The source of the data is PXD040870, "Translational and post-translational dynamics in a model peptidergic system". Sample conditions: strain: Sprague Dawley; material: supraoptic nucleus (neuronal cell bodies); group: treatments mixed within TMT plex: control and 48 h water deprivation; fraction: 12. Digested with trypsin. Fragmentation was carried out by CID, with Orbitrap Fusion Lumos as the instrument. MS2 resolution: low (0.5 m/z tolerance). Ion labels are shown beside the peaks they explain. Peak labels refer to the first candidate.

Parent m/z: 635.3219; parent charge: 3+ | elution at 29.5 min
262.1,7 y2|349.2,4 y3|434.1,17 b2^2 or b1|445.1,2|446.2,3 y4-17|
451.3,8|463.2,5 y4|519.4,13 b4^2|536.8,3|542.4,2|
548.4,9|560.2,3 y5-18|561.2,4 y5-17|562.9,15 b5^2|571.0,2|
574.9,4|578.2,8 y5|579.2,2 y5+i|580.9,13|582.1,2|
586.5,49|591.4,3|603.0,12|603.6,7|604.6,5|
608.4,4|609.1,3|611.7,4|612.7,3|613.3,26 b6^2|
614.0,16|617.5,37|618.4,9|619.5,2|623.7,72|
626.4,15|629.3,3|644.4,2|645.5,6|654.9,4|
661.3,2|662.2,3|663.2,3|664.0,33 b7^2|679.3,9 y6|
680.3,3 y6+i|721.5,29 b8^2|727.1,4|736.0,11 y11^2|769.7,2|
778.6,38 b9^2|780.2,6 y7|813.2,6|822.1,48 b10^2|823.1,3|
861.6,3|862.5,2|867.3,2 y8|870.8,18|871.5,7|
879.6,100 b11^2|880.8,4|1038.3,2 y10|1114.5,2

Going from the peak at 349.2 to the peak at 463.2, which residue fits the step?
Observed 114.0, residue mass 114.0, matched to asparagine (N).

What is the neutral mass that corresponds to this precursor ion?
Multiplying (m/z − 1.00728) by 3 gives a neutral mass of 1902.944 Da.

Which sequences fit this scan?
{"[TMTpro]-EK[TMTpro]GNSTTDNSDQ": "near certain"}

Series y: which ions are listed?
y2, y3, y4, y5, y6, y7, y8, y10 and y11.

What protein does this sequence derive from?
Protocadherin alpha-4 (Pcdha4, Q767I8), residues 936 to 947 (shared; other genes: 15).